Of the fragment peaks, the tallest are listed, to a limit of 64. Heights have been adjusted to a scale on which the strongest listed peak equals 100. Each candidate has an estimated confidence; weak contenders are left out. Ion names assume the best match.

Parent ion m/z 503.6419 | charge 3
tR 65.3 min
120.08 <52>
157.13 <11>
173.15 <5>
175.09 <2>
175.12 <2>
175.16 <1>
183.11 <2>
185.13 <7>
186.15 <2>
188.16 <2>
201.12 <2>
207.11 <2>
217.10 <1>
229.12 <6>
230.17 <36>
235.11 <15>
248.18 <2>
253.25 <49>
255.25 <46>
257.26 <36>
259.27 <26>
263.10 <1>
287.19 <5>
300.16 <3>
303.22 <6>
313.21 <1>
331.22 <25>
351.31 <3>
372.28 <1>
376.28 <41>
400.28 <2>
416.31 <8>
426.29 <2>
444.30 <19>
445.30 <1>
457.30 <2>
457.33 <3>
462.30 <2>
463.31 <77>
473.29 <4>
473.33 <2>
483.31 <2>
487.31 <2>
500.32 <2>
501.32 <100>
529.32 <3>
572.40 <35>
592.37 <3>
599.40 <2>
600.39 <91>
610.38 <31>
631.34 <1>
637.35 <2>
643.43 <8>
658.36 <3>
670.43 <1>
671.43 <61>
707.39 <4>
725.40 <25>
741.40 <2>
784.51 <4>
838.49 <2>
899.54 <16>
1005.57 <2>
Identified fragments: 376.28: y1 +K[+229.1629]; 463.31: y2 +S; 610.38: y3 +F; 725.40: y4 +D; 838.49: y5 +L; 331.22: b1 +[+229.1629]-T; 444.30: b2 +I; 501.32: b3 +G; 600.39: b4 +V; 671.43: b5 +A; 784.51: b6 +L; 899.54: b7 +D; 445.30: y2-H2O; 592.37: y3-H2O; 707.39: y4-H2O; 426.29: b2-H2O; 483.31: b3-H2O; 303.22: a1; 416.31: a2; 473.33: a3; 572.40: a4; 643.43: a5; 157.13: internal AL-CO; 185.13: internal AL; 201.12: internal LD-CO; 207.11: internal FS-CO; 217.10: internal FS-H2O; 229.12: internal LD; 235.11: internal FS; 263.10: internal DF; 300.16: internal ALD; 120.08: immonium F; 230.17: cleaved tag
Sequences that fit:
#1 [+229.1629]-TIGVALDFSK[+229.1629] (confidence 99%)
Mods: a TMT 6/10/11-plex tag on the N-terminus and a TMT 6/10/11-plex tag on K10; Calculated mass: 1507.9016 Da; Intensity explained: 76%; Backbone bonds with an ion: 9 of 9; Measured neutral mass: 1507.904 Da; Residues whose order the peaks leave open: none

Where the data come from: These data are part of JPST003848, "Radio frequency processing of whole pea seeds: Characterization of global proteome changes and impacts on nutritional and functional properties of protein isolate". The sample is from Lathyrus oleraceus subsp. oleraceus. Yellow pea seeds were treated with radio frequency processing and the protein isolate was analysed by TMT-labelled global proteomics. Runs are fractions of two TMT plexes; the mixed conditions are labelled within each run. Sample details: material: seed protein isolate. Digested with trypsin. What were the spectra measured on? Q Exactive.